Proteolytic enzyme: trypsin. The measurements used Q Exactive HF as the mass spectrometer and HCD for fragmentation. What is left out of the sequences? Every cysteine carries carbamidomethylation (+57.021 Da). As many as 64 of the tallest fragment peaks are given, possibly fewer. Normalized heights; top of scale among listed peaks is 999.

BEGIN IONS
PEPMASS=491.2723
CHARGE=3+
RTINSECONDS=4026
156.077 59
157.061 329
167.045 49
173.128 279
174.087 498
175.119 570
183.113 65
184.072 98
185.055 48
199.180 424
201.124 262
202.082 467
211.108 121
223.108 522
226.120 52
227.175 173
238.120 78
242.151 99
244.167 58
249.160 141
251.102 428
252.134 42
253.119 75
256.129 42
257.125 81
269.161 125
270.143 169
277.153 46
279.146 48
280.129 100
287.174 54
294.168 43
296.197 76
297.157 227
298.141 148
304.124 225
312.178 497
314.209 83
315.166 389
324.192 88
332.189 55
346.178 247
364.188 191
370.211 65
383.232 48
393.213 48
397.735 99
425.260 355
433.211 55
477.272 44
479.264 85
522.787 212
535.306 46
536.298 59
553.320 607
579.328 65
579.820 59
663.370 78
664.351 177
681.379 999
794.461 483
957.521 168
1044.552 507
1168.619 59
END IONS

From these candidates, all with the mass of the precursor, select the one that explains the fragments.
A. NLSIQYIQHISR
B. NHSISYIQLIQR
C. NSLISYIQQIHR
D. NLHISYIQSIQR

Choose C, NSLISYIQQIHR.

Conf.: 99%
Identified fragments:
SL-CO internal 173.128
a2 174.087
y1 175.119
SL-H2O internal 183.113
b2-H2O 184.072
b2-NH3 185.055
LI-CO internal 199.180
SL internal 201.124
b2 202.082
SY-CO internal 223.108
LI internal 227.175
IQ internal 242.151
YI-CO internal 249.160
SY internal 251.102
QQ internal 257.125
YI internal 277.153
a3 287.174
y2-H2O 294.168
SLI-H2O internal 296.197
b3-H2O 297.157
b3-NH3 298.141
y2 312.178
SLI internal 314.209
b3 315.166
ISY-H2O internal 346.178
ISY internal 364.188
IQQ internal 370.211
y6^2+ 397.735
y3 425.260
LISY internal 477.272
y7^2+ 479.264
y8^2+ 522.787
y4-H2O 535.306
y4-NH3 536.298
y4 553.320
y9^2+ 579.328
y5-NH3 664.351
y5 681.379
y6 794.461
y7 957.521
y8 1044.552